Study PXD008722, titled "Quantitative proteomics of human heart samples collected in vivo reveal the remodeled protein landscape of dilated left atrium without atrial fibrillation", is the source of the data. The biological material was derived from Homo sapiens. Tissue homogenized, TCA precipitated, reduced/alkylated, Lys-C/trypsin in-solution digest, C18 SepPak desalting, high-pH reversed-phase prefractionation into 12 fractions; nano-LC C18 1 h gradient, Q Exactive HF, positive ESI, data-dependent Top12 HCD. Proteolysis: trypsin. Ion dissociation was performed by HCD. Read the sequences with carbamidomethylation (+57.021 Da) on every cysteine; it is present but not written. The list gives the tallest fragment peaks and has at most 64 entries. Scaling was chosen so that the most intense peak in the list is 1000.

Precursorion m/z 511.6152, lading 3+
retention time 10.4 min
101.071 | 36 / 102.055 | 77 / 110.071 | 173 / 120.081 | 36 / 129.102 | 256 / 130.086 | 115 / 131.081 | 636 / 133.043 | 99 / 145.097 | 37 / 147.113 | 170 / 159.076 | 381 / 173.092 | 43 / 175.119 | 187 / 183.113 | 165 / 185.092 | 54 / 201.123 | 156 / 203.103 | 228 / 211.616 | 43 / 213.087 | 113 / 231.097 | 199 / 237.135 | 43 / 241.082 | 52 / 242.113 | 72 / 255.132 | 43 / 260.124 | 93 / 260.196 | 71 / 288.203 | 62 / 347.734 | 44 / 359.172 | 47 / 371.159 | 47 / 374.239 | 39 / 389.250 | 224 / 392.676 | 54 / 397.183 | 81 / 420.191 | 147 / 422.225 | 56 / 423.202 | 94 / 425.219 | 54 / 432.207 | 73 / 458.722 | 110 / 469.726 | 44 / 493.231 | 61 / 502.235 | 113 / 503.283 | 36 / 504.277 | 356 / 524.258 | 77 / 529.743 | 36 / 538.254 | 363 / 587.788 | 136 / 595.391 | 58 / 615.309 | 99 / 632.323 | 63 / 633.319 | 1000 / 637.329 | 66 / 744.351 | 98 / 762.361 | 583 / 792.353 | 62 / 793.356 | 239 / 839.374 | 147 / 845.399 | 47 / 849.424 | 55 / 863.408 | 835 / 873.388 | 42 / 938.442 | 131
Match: RQHSSQDVHVVLK - 0.99
Chemical formula: C65H109N23O20; Calculated mass: 1531.8219 Da; Explained intensity: 29%; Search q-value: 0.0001; Organism: Homo sapiens; Neutral mass: 1531.824 Da
Annotation: 101.071 (imm(Q)), 110.071 (imm(H)), 129.102 (y1-H2O), 130.086 (y1-NH3), 147.113 (y1), 203.103 (b3-NH3++), 211.616 (b3++), 255.132 (b4++), 260.196 (y2), 347.734 (y6++), 420.191 (b7++), 422.225 (b3), 469.726 (b8++), 504.277 (y9-NH3++), 529.743 (b9-NH3++), 538.254 (b9++), 587.788 (b10++), 595.391 (y5), 637.329 (b11++), 839.374 (b7), 938.442 (b8)